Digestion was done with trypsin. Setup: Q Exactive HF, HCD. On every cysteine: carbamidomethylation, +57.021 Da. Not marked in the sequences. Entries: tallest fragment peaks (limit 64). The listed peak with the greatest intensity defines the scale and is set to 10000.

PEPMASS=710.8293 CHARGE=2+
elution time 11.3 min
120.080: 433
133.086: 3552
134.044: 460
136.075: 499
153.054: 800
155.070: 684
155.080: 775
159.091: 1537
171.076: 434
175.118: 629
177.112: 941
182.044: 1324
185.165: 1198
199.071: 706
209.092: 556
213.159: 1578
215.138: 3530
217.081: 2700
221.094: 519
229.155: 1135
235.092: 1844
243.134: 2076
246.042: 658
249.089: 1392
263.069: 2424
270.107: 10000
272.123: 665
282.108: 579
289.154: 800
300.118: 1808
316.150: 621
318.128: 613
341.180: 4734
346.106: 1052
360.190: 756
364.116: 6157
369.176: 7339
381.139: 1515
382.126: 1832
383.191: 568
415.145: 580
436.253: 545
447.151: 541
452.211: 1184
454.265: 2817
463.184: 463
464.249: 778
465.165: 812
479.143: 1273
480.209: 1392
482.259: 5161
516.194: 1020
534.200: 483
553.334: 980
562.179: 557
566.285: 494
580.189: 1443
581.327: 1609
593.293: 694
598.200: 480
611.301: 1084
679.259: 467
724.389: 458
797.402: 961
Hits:
#1 IEPGDVLVTDM[Oxidation]TD | 0.99
Elemental formula: C59H97N13O25S | Calculated mass: 1419.6439 Da | Intensity explained: 53% | Cleavages seen: 7 of 12 | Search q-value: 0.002 | Measured neutral mass: 1419.644 Da | Specificity: one end was not made by the enzyme | Order taken from the database: I1-E2, P3-V6, T9-D10
Fragment ions: 134.044: y_1+ | 215.138: a_2+ | 217.081: y_2-H2O+ | 235.092: y_2+ | 243.134: b_2+ | 270.107: int. PGD | 272.123: int. GDV | 316.150: int. VTD | 318.128: y_3-CH4SO+ | 364.116: y_3-H2O+ | 369.176: int. PGDV | 382.126: y_3+ | 463.184: int. VTDM[Oxidation] | 465.165: int. TDM[Oxidation]T | 479.143: y_4-H2O+ | 482.259: int. PGDVL | 534.200: y_5-CH4SO+ | 580.189: y_5-H2O+ | 581.327: int. PGDVLV | 593.293: b_6-H2O+ | 598.200: y_5+ | 611.301: b_6+ | 679.259: y_6-H2O+ | 724.389: b_7+